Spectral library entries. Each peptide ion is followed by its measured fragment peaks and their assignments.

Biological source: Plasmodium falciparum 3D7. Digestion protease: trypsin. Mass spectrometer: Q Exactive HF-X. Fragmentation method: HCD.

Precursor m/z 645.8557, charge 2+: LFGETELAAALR
89.060|100
95.050|51
97.066|58
120.081|975 [immonium F]
129.055|385
131.071|988
136.076|440
149.081|383
187.097|266
205.109|237
227.176|197
233.165|999 [a2]
261.132|122
261.161|263 [b2]
306.145|226
311.172|60
318.181|163 [b3]
334.141|51 [int FGE]
359.241|78 [y3]
419.230|71
430.280|177 [y4]
501.318|244 [y5]
557.284|40
591.349|43
592.355|47
598.368|57
614.401|232 [y6]
642.395|246
743.442|207 [y7]
757.415|41
844.492|396 [y8]
865.400|40
866.410|50
871.510|61
973.527|55 [y9]
974.547|45
1012.534|109
1030.555|888 [y10]
1063.542|77
1177.629|107 [y11]
Probability: 0.99

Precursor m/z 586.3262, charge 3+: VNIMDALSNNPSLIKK
129.103|583 [y1-H2O]
130.087|144 [y1-NH3]
136.076|153
147.113|193 [y1]
169.098|211
197.092|277 [b2-NH3]
200.139|341 [int NI-CO]
214.119|999 [b2]
228.134|190 [int NI]
247.076|164 [int MD]
275.207|233 [y2]
282.182|161
300.156|84 [int DAL]
318.111|281 [int MDA]
327.203|124 [b3]
360.160|96 [int IMD]
365.219|154
388.293|90 [y3]
403.203|64
431.197|106 [int IMDA]
454.231|80
472.243|72
474.194|81
569.256|89
592.855|53 [y11^2+]
650.373|97 [y12^2+]
650.868|103 [y12^2+ M+1]
685.461|382 [y6]
703.388|53
715.891|165 [y13^2+]
772.430|77 [y14^2+]
799.503|130 [y7]
913.544|168 [y8]
983.554|91 [y9-NH3]
1000.578|554 [y9]
1113.677|123 [y10]
1184.694|79 [y11]
1299.737|150 [y12]
1300.718|105
1430.749|78
Probability: 0.99